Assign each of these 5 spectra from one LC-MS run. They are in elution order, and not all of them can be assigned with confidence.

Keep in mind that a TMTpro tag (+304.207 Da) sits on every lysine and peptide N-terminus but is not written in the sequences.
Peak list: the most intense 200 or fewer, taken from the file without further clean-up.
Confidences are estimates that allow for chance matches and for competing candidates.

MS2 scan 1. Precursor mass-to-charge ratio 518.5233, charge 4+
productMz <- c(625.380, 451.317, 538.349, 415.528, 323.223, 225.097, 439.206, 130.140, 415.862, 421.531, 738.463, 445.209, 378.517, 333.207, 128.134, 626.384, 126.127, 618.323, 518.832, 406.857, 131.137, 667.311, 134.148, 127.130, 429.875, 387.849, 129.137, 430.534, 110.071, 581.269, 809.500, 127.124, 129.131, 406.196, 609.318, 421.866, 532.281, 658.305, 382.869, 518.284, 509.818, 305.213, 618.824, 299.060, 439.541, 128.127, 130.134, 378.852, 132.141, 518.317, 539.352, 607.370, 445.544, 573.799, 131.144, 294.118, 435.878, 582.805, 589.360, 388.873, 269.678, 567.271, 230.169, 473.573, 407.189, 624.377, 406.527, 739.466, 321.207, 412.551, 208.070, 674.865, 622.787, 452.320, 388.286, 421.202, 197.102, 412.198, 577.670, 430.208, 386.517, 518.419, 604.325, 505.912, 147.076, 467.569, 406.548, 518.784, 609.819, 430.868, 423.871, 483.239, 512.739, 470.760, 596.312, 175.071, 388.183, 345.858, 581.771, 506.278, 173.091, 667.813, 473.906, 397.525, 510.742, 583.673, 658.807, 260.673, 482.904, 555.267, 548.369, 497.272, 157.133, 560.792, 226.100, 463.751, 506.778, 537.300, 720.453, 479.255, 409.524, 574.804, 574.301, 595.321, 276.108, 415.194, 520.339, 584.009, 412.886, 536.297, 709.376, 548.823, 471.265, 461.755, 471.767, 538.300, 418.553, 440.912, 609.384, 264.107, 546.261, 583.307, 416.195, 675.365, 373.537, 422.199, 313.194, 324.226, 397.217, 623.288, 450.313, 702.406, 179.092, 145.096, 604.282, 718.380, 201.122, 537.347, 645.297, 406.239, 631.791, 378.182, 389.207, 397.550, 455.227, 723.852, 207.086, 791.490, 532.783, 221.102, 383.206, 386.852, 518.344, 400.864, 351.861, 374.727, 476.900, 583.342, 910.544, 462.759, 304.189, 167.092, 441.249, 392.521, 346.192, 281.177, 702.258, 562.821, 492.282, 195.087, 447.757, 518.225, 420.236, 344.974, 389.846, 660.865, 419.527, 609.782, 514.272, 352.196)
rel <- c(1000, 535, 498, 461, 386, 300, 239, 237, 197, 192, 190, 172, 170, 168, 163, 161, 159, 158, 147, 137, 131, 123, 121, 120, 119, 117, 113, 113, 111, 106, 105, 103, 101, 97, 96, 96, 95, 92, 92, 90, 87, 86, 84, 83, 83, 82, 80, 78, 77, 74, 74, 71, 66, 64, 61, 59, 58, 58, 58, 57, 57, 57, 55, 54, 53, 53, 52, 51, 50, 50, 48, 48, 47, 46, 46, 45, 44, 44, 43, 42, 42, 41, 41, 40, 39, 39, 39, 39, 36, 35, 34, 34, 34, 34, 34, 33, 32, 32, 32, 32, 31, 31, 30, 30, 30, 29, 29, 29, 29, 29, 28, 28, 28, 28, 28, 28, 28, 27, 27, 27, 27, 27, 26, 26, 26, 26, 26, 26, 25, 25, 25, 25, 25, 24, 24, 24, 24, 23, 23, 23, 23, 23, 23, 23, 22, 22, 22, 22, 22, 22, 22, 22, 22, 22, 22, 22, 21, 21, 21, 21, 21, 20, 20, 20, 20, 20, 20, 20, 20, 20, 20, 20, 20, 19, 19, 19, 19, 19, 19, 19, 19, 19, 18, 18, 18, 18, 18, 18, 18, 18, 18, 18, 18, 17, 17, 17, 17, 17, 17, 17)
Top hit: SHS(+79.97)LSQHTAISSK
Probability: 35%
Competing matches: S(+79.97)HSLSQHTAISSK (30%); SHSLS(+79.97)QHTAISSK (25%)
Same sequence; the site is what is uncertain.
Observed mass: 2070.064 Da
Fragment ions for the first candidate:
imm H	110.07
reporter ion	126.13
reporter ion	127.12
reporter ion	127.13
reporter ion	128.13
reporter ion	128.13
reporter ion	129.13
reporter ion	129.14
reporter ion	130.13
reporter ion	130.14
reporter ion	131.14
reporter ion	131.14
reporter ion	132.14
reporter ion	134.15
TA-CO internal	145.10
SS-CO internal	147.08
TA internal	173.09
SS internal	175.07
LS internal	201.12
y2-H2O++	260.67
y2++	269.68
y3-H2O++	304.19
cleaved tag	305.21
y3++	313.19
b7+++	387.85
b7+++ M+1	388.18
b8+++	421.53
b8+++ M+1	421.87
b8+++ M+2	422.20
b9+++	445.21
b9+++ M+1	445.54
y1	451.32
y1 M+1	452.32
b6-H3PO4++	463.75
b10+++	482.90
b10+++ M+1	483.24
b6++	512.74
p-NH3++++	514.27
y2-H2O	520.34
b7-H3PO4++	532.28
b7-H3PO4++ M+1	532.78
y2	538.35
y2 M+1	539.35
b7++	581.27
b7++ M+1	581.77
b8-H3PO4++	582.81
b8-H3PO4++ M+1	583.31
y3-H2O	607.37
b9-H3PO4++	618.32
b9-H3PO4++ M+1	618.82
b8-H2O++	622.79
b8-H2O++ M+1	623.29
y3	625.38
y3 M+1	626.38
b8++	631.79
b9-H2O++	658.31
b9-H2O++ M+1	658.81
b9++	667.31
b9++ M+1	667.81
b10-H3PO4++	674.87
b10-H3PO4++ M+1	675.37
b11-H3PO4++	718.38
y4-H2O	720.45
b10++	723.85
y4	738.46
y4 M+1	739.47
y5-H2O	791.49
y5	809.50
y6	910.54

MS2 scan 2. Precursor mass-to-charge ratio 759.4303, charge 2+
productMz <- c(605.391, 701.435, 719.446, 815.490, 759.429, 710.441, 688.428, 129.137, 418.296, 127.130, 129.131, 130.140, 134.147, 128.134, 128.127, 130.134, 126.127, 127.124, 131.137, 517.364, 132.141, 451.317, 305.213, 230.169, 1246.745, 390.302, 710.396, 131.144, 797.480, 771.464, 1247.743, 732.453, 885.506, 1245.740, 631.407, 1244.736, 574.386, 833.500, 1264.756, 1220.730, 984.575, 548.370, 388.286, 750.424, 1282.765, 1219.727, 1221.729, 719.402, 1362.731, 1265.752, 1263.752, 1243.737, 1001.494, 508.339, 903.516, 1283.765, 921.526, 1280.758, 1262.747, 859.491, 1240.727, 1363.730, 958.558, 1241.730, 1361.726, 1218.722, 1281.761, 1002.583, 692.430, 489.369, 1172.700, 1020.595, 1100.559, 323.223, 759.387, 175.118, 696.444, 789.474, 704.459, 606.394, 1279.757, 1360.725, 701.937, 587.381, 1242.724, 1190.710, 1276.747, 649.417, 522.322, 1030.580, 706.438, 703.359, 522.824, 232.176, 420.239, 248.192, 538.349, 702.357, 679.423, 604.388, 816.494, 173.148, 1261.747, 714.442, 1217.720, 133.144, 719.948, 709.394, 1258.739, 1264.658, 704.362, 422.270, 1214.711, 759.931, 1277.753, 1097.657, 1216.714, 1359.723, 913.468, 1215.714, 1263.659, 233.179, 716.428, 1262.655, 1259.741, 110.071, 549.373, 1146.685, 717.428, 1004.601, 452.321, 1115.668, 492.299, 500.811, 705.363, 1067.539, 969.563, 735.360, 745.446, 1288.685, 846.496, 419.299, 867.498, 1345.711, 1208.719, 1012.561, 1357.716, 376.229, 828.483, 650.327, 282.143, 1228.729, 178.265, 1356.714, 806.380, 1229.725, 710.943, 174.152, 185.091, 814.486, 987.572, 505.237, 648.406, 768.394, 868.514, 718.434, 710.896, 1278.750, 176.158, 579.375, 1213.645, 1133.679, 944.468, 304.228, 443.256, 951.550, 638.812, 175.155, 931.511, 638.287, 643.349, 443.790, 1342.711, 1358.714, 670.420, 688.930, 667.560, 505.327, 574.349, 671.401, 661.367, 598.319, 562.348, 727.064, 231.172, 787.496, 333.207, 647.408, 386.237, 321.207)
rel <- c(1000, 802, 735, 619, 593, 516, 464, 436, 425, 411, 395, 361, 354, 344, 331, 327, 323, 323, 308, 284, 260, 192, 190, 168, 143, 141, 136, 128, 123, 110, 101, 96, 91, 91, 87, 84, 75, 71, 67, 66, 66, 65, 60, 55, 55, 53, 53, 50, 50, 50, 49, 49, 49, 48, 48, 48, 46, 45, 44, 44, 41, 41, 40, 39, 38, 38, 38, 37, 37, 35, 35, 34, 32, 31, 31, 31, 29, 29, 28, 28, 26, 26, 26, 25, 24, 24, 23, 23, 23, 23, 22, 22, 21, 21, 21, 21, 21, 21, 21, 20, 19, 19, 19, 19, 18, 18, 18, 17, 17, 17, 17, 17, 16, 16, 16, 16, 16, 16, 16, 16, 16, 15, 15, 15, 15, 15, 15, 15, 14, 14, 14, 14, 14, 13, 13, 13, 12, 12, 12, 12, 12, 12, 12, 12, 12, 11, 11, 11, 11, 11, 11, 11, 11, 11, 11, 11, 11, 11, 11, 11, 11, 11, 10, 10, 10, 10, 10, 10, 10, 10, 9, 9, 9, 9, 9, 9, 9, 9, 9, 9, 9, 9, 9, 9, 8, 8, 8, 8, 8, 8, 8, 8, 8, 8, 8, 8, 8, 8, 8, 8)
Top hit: LVGGTT(+79.97)PGK
Probability: 98%
Competing matches: nothing close
Mods: phosphorylation on T6
Elemental formula: C52[13C]14H115N12[15N]4O21P
Monoisotopic mass: 1516.8511 Da
Backbone bonds with an ion: 8 of 8
Observed mass: 1516.846 Da
Residues the ladder does not order: none
Fragment ions:
reporter ion	126.13
reporter ion	127.12
reporter ion	127.13
reporter ion	128.13
reporter ion	128.13
reporter ion	129.13
reporter ion	129.14
reporter ion	130.13
reporter ion	130.14
reporter ion	131.14
reporter ion	131.14
reporter ion	132.14
reporter ion	133.14
reporter ion	134.15
cleaved tag	305.21
a1	390.30
b1	418.30
b1 M+1	419.30
y1	451.32
y1 M+1	452.32
a2	489.37
y2	508.34
b2	517.36
b3	574.39
y3-H2O	587.38
y3	605.39
y3 M+1	606.39
b4	631.41
y4-H3PO4	688.43
a5	704.46
p-H3PO4++	710.44
p-H3PO4++ M+1	710.94
b5-H2O	714.44
b5	732.45
p-H2O++	750.42
p++	759.43
p++ M+1	759.93
y4-H2O	768.39
y5-H3PO4	789.47
b6-H3PO4	815.49
b6-H3PO4 M+1	816.49
y6-H3PO4	846.50
y7-H3PO4	903.52
b6	913.47
y6	944.47
b8-H3PO4	969.56
y7	1001.49
y8-H3PO4	1002.58
b8	1067.54
y8	1100.56

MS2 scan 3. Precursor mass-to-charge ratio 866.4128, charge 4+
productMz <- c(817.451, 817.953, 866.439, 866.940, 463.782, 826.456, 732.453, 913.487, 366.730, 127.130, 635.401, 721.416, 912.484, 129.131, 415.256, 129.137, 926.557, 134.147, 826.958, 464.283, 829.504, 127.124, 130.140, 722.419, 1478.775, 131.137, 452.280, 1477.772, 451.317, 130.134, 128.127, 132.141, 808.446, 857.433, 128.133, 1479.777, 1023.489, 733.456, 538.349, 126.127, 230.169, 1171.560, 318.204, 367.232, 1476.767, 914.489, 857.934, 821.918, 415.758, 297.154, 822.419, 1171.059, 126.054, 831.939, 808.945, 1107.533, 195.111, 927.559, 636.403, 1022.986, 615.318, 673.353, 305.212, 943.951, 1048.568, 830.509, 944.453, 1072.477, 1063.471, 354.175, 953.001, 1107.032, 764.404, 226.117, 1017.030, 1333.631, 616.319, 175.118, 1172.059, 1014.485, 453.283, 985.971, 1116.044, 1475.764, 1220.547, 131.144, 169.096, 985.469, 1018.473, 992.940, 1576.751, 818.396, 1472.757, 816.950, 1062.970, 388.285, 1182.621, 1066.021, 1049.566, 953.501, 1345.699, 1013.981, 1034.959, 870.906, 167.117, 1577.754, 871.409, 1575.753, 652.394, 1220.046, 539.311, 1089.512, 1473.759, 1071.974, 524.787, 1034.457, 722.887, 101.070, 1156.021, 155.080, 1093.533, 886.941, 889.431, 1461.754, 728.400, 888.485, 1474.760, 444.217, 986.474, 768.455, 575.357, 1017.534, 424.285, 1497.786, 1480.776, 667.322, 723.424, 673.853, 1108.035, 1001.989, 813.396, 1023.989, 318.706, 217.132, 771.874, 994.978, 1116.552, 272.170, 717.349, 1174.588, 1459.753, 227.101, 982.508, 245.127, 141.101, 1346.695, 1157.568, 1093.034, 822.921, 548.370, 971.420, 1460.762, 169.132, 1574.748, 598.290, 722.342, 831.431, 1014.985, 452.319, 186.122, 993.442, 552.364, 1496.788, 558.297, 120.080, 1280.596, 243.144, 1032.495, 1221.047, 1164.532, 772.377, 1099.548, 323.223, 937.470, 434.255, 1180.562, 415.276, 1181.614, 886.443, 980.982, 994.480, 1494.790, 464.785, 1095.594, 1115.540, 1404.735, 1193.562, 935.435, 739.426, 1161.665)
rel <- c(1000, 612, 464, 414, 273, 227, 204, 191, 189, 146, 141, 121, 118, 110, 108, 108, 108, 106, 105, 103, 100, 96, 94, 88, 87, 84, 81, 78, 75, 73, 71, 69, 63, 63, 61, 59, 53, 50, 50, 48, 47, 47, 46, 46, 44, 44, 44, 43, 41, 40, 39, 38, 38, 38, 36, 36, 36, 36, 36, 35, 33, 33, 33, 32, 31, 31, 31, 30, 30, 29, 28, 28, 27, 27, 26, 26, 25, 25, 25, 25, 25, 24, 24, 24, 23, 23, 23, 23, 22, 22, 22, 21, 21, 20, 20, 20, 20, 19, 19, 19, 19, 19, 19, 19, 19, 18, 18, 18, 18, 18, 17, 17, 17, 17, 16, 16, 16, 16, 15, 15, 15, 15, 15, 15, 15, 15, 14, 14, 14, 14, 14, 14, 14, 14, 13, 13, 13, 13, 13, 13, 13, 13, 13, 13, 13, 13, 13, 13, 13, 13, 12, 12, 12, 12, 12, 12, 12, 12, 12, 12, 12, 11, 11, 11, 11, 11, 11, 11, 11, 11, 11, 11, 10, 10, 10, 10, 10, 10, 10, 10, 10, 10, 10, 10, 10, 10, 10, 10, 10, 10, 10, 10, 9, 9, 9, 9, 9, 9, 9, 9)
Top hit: FPVREDLS(+79.97)DVT(+79.97)DEDTGPAQPPPPSK
Probability: 98%
Competing matches: nothing close
Mods: phosphorylation on S8 and phosphorylation on T11
Elemental formula: C133[13C]14H232N32[15N]4O55P2
Monoisotopic mass: 3461.6290 Da
Backbone bonds with an ion: 10 of 24
Observed mass: 3461.622 Da
Residues the ladder does not order: P2-D6, L7-D9, T11-Q19
Fragment ions:
imm Q	101.07
imm F	120.08
reporter ion	126.13
reporter ion	127.12
reporter ion	127.13
reporter ion	128.13
reporter ion	128.13
reporter ion	129.13
reporter ion	129.14
reporter ion	130.13
reporter ion	130.14
reporter ion	131.14
reporter ion	131.14
reporter ion	132.14
reporter ion	134.15
GPA internal	226.12
PAQ internal	297.15
cleaved tag	305.21
y3++	318.20
y3++ M+1	318.71
GPAQ internal	354.18
y4++	366.73
y4++ M+1	367.23
y5++	415.26
y5++ M+1	415.76
a1	424.29
y1	451.32
b1	452.28
y1 M+1	452.32
b1 M+1	453.28
y6++	463.78
y6++ M+1	464.28
y6++ M+2	464.79
b6++	524.79
y2	538.35
y3	635.40
y3 M+1	636.40
b9-H3PO4++	673.35
b9-H3PO4++ M+1	673.85
b9++	722.34
b10-H3PO4++	722.89
y4	732.45
y4 M+1	733.46
b10++	771.87
b10++ M+1	772.38
b11-H3PO4++	813.40
y5	829.50
y5 M+1	830.51
b12-H3PO4++	870.91
b12-H3PO4++ M+1	871.41
y6	926.56
y6 M+1	927.56
b13-H3PO4++	935.44
b14-H3PO4++	992.94
b14-H3PO4++ M+1	993.44
b6	1048.57
b6 M+1	1049.57
b16-H3PO4++	1071.97
b16-H3PO4++ M+1	1072.48
b18-H3PO4++	1156.02
b19-H3PO4++	1220.05
b19-H3PO4++ M+1	1220.55
b19-H3PO4++ M+2	1221.05
b9-H3PO4	1345.70
b9-H3PO4 M+1	1346.70
y12-NH3	1478.78
y12-NH3 M+1	1479.78
y12-NH3 M+2	1480.78

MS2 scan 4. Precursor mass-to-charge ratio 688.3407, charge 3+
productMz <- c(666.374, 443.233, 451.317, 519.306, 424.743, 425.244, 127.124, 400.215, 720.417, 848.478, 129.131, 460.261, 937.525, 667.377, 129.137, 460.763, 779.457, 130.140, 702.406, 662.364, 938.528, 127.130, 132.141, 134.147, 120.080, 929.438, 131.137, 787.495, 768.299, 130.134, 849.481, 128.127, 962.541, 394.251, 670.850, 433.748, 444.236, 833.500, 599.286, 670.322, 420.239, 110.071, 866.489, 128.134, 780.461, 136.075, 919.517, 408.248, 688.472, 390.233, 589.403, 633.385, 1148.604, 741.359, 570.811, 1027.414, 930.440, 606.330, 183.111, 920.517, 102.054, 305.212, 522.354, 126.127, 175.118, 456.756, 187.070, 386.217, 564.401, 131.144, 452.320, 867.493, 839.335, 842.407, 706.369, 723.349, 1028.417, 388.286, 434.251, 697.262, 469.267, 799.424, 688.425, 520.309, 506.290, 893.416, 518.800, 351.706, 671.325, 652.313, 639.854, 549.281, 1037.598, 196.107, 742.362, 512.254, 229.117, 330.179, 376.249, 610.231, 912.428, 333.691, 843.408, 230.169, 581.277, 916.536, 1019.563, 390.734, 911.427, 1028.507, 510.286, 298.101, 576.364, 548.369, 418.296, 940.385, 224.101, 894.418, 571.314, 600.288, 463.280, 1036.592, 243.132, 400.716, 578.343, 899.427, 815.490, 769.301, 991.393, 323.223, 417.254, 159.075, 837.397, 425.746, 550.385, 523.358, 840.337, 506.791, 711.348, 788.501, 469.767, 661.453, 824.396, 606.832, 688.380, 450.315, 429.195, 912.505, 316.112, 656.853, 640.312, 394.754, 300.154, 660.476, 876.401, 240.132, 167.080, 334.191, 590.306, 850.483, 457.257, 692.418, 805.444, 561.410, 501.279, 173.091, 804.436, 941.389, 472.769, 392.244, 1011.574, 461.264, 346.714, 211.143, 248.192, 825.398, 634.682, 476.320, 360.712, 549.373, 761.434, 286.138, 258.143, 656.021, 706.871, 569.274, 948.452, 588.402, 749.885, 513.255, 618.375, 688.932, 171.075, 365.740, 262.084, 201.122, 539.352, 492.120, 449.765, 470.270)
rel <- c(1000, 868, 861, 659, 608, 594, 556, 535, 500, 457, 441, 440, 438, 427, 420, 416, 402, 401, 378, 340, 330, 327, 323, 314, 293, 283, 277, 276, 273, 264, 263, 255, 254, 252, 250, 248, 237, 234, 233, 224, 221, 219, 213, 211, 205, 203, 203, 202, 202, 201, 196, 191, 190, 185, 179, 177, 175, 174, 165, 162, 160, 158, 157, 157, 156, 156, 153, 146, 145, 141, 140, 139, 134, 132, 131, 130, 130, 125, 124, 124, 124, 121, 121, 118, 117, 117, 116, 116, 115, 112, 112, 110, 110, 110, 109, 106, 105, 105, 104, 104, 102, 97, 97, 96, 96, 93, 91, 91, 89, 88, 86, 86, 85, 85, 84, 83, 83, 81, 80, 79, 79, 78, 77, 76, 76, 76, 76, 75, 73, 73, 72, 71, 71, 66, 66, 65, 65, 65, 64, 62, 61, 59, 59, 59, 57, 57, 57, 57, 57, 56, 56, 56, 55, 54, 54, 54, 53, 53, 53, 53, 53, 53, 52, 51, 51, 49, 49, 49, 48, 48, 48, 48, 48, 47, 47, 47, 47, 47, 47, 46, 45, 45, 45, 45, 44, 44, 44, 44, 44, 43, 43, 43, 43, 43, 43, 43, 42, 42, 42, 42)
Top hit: DVFLSAVSTAASS(+79.97)PGNR
Probability: 98%
Competing matches: nothing close
Mods: phosphorylation on S13
Elemental formula: C79[13C]7H141N22[15N]2O32P
Monoisotopic mass: 2062.0057 Da
Backbone bonds with an ion: 14 of 16
Observed mass: 2062.000 Da
Residues the ladder does not order: P14-N16
Fragment ions:
imm F	120.08
reporter ion	126.13
reporter ion	127.12
reporter ion	127.13
reporter ion	128.13
reporter ion	128.13
reporter ion	129.13
reporter ion	129.14
reporter ion	130.13
reporter ion	130.14
reporter ion	131.14
reporter ion	131.14
reporter ion	132.14
reporter ion	134.15
y1	175.12
SAV-H2O internal	240.13
SAV internal	258.14
cleaved tag	305.21
a1	392.24
b1	420.24
y4	443.23
y4 M+1	444.24
y5-H3PO4	512.25
y5-H3PO4 M+1	513.26
b2	519.31
b2 M+1	520.31
y6-H3PO4	599.29
y6-H3PO4 M+1	600.29
y5	610.23
b3	666.37
b3 M+1	667.38
y7-H3PO4	670.32
y7-H3PO4 M+1	671.33
y6	697.26
y8-H3PO4	741.36
y8-H3PO4 M+1	742.36
y7	768.30
y7 M+1	769.30
b4	779.46
b4 M+1	780.46
y8	839.34
y8 M+1	840.34
y9-H3PO4	842.41
y9-H3PO4 M+1	843.41
b5-H2O	848.48
b5-H2O M+1	849.48
b5-H2O M+2	850.48
b5	866.49
b5 M+1	867.49
b6-H2O	919.52
b6-H2O M+1	920.52
y10-H3PO4	929.44
y10-H3PO4 M+1	930.44
b6	937.53
b6 M+1	938.53
y9	940.39
y9 M+1	941.39
y10	1027.41
y10 M+1	1028.42
y11-H3PO4	1028.51
b7	1036.59

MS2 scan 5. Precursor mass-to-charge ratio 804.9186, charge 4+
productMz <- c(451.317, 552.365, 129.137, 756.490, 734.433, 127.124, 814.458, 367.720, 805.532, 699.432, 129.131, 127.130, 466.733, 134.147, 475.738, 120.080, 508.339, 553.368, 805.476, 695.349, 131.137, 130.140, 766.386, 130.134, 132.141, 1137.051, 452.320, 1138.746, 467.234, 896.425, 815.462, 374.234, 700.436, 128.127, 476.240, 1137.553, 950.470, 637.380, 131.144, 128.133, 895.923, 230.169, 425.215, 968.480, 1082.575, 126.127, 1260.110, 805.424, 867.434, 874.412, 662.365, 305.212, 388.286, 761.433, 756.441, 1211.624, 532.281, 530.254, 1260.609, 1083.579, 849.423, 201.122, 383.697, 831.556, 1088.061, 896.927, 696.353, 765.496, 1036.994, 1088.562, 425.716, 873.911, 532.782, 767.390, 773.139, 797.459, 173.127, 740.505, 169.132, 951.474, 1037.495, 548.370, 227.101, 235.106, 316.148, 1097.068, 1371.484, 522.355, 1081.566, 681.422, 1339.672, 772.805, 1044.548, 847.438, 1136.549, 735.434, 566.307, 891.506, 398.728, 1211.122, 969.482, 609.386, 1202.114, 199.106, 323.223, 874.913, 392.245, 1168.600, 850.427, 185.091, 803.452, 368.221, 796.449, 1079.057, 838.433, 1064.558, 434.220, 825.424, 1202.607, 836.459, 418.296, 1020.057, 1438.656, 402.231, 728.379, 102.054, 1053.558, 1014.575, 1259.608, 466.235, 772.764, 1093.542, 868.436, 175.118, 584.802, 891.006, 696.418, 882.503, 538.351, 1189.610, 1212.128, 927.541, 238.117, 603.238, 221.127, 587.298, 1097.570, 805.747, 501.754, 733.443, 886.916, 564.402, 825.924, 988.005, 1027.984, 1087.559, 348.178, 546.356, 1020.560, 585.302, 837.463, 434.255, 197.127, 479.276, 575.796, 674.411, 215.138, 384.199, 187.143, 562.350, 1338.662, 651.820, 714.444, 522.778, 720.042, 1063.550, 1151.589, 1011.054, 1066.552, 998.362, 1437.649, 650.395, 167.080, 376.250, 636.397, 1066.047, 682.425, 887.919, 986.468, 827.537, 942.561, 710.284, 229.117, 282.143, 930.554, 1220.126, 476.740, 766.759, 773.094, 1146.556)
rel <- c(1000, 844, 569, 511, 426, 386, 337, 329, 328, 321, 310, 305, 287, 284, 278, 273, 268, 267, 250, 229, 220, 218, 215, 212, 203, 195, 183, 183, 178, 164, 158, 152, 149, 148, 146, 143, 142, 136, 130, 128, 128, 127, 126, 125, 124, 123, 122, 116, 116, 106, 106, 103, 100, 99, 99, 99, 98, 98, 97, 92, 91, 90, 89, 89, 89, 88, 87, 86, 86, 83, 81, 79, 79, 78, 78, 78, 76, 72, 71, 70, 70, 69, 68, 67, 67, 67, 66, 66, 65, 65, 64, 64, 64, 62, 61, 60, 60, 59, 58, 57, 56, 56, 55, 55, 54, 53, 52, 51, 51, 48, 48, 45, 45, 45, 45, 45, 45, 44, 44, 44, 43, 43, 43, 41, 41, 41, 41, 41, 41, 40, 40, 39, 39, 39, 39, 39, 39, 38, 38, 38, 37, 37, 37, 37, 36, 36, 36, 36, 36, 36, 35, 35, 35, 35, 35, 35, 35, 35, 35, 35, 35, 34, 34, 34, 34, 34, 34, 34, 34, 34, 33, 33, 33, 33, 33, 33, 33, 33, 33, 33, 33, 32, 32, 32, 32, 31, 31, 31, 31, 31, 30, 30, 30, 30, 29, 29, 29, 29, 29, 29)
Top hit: SSSEATTLSTS(+79.97)PTRPTTLSLDFTK
Probability: 85%
Competing matches: SSSEATTLST(+79.97)SPTRPTTLSLDFTK (5%)
Same sequence; the site is what is uncertain.
Mods: phosphorylation on S11
Elemental formula: C123[13C]14H229N30[15N]4O51P
Monoisotopic mass: 3215.6460 Da
Backbone bonds with an ion: 17 of 23
Observed mass: 3215.645 Da
Residues the ladder does not order: T10-S11, P12-R14, P15-L18
Fragment ions for the first candidate:
imm E	102.05
imm F	120.08
reporter ion	126.13
reporter ion	127.12
reporter ion	127.13
reporter ion	128.13
reporter ion	128.13
reporter ion	129.13
reporter ion	129.14
reporter ion	130.13
reporter ion	130.14
reporter ion	131.14
reporter ion	131.14
reporter ion	132.14
reporter ion	134.15
LS-CO internal	173.13
TL-CO internal	187.14
TL-H2O internal	197.13
PT internal	199.11
LS internal	201.12
TL internal	215.14
LD internal	229.12
cleaved tag	305.21
SLD internal	316.15
b1	392.25
y4-H2O++	398.73
y1	451.32
y1 M+1	452.32
b2	479.28
y2	552.37
y2 M+1	553.37
b3	566.31
y3-H2O	681.42
y3-H2O M+1	682.43
b4	695.35
b4 M+1	696.35
y3	699.43
y3 M+1	700.44
b5	766.39
b5 M+1	767.39
y4-H2O	796.45
y4	814.46
y4 M+1	815.46
b6-H2O	849.42
b6-H2O M+1	850.43
b6	867.43
b6 M+1	868.44
b14-H2O++	886.92
y13++	891.01
y13++ M+1	891.51
b14++	895.92
b14++ M+1	896.43
b14++ M+2	896.93
y5	927.54
b7-H2O	950.47
b7-H2O M+1	951.47
b7	968.48
b7 M+1	969.48
b16-NH3++	986.47
y6	1014.58
b8-H2O	1063.55
b8	1081.57
b19-H2O++	1136.55
b19-NH3++	1137.05
b19-NH3++ M+1	1137.55
b9	1168.60
b21++	1259.61
b11-H3PO4	1338.66

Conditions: TMT-labelled peptides enriched for phosphopeptides (pS/pT/pY), fractionated, analysed by LC-MS with a 180 min gradient. Conditions of this sample: fraction: 5. For digestion, trypsin was used. The fragments were produced by HCD.